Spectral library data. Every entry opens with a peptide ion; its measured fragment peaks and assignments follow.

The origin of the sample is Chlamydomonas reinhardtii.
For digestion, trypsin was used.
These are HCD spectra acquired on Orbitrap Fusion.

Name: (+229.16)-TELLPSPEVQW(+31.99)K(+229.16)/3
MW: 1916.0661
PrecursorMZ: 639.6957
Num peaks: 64
120.081 10
136.075 7
167.081 3 int PS-H2O
169.097 3
173.459 3
173.477 13
185.091 5 int PS
199.107 8 int PE-CO
227.102 24 int PE
230.170 20 cleaved tag
244.092 5
273.212 4
280.160 5
298.175 3 int LPS
301.244 3
326.173 9 int PEV
329.235 4
343.197 3
376.276 58 y1+
383.192 4
411.188 10 int PSPE
431.283 5
433.297 6
447.316 4
454.230 5 int PEVQ
460.261 13 b2+
473.331 5
489.364 5
491.298 4
502.317 3
518.353 4
541.320 17
545.347 5 a3+
560.339 7
572.352 4
573.345 42 b3+
576.333 32 y2-H2O+
578.347 8
594.347 9 y2+
601.351 15
606.342 4
658.433 7 a4+
671.325 6
685.429 4
686.430 100 b4+
688.413 5
689.392 5
704.377 9
706.407 8
722.409 10 y3+
723.400 4
775.504 3
783.486 7 b5+
811.469 5
821.467 4 y4+
842.509 5
852.491 15
870.514 42 b6+
898.513 5
923.493 4
1020.547 9
1096.614 22 b8+
1107.578 7
1195.678 8 b9+
Certainty: 0.90

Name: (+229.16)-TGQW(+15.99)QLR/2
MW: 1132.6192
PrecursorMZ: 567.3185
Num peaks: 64
112.087 3 Imm-R-NH3
156.113 3
158.092 9 y1-NH3+
173.150 5
173.473 5
175.087 14
175.119 41 y1+
230.171 19 cleaved tag
271.177 9 y2-NH3+
288.203 4 y2+
303.223 5 a1+
313.132 4
331.218 10 b1+
336.675 11
351.180 4
359.689 6
368.205 4
388.239 9 b2+
393.246 4
405.265 5
407.243 9
423.722 5
449.789 4
463.787 7
488.305 13 a3+
492.302 4
492.811 3
500.312 3
505.307 4
514.309 9
515.303 4
516.299 61 b3+
545.305 14
558.314 34 precursor-H2O++
575.290 11
583.300 4
600.327 24 y4-H2O+
618.336 6 y4+
672.344 36
690.377 4 a4+
701.361 3
718.375 29 b4+
735.409 6
773.394 8
796.453 4
803.418 22 y6+
813.481 7
818.440 13 a5+
828.421 4 b5-H2O+
846.433 44 b5+
886.475 4
898.574 3
904.463 22
926.563 4
931.515 7 a6+
932.500 4
934.498 3
943.468 3
958.502 5
959.507 22 b6+
961.496 11
976.500 80
978.513 93
979.511 100
Certainty: 0.90